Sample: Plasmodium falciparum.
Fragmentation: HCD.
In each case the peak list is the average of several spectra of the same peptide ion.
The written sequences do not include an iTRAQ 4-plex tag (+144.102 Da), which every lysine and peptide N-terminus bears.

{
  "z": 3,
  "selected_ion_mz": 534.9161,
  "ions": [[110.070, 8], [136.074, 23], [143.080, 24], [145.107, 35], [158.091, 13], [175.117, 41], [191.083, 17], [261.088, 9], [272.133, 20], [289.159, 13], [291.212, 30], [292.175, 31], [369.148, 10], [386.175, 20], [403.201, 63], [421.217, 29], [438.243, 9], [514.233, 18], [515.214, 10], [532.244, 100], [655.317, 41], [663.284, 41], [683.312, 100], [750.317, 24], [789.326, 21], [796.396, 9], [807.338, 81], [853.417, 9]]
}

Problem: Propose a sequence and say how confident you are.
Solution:
* FEDFLGSMENNR	0.99

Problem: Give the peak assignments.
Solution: 175.117: y1, 289.159: y2, 403.201: y3, 532.244: y4, 663.284: y5, 750.317: y6, 807.338: y7, 292.175: b1, 421.217: b2, 683.312: b4, 796.396: b5, 853.417: b6, 158.091: y1-NH3, 272.133: y2-NH3, 386.175: y3-NH3, 514.233: y4-H2O, 515.214: y4-NH3, 789.326: y7-H2O, 655.317: a4, 261.088: internal-ME, 145.107: whole tag

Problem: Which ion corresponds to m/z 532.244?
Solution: The peak at m/z 532.244 is assigned to y4, which represents the last 4 residues (ENNR), charge 1+.

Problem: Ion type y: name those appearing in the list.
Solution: y1, y2, y3, y4, y5, y6 and y7.